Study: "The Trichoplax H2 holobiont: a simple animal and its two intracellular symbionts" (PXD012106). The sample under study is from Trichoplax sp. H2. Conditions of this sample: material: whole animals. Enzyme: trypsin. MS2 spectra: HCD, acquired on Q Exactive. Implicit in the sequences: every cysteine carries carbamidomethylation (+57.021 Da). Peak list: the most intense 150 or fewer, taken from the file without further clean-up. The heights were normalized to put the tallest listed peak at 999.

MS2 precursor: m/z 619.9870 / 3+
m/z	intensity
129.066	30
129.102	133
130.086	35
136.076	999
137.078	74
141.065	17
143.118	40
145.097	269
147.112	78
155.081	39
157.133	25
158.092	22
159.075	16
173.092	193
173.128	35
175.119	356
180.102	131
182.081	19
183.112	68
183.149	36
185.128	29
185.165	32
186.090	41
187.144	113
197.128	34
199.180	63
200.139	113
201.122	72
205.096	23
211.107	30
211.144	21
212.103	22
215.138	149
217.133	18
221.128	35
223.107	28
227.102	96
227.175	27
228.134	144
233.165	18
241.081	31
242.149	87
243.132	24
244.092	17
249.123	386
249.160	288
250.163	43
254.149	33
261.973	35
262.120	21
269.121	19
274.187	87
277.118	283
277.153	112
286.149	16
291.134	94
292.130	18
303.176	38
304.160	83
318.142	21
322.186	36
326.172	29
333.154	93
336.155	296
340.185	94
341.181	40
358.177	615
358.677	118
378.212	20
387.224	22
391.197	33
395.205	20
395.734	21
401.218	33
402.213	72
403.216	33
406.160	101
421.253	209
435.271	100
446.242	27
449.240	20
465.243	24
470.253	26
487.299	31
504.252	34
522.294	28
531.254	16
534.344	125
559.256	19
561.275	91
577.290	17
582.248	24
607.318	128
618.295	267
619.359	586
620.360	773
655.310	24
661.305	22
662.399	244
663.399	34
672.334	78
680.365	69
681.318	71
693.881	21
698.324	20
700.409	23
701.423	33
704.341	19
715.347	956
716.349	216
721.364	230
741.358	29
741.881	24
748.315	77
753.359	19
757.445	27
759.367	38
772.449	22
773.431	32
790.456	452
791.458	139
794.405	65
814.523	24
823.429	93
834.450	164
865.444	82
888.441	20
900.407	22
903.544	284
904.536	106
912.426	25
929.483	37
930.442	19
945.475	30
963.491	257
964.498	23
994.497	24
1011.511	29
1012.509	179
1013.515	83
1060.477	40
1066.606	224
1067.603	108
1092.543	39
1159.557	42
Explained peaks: 175.119 -> y1, 303.176 -> y2, 504.252 -> y5, 561.275 -> y6, 618.295 -> y7, 715.347 -> y8, 358.177 -> y8++, 465.243 -> y10++, 205.096 -> b2, 333.154 -> b3, 559.256 -> b5, 672.334 -> b6, 759.367 -> b7, 158.092 -> y1-NH3, 286.149 -> y2-NH3, 698.324 -> y8-NH3, 655.310 -> b6-NH3, 741.358 -> b7-H2O, 1012.509 -> b10-H2O, 531.254 -> a5, 212.103 -> int PGG, 340.185 -> int PEI, 358.677 -> y8++ iso1, 716.349 -> y8 iso1, 1013.515 -> b10-H2O iso1
Rank 1: FGQPEISIGTIPGGGGSQR
Estimated probability: 0.99
Modifications: none | Formula: C80H128N24O27 | Intensity explained: 24% | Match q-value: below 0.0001 | Protein: Probable enoyl-CoA hydratase, mitochondrial (TRIADDRAFT_52223, B3RM37) | Residues: 174-192 | Observed mass: 1856.939 Da
Probable co-eluting peptide: TAYLQQIFVR/2 at m/z 619.85, with 173.092 -> b2, 274.187 -> y2, 336.155 -> b3, 421.253 -> y3, 449.240 -> b4, 662.399 -> y5, 790.456 -> y6, 903.544 -> y7, 1066.606 -> y8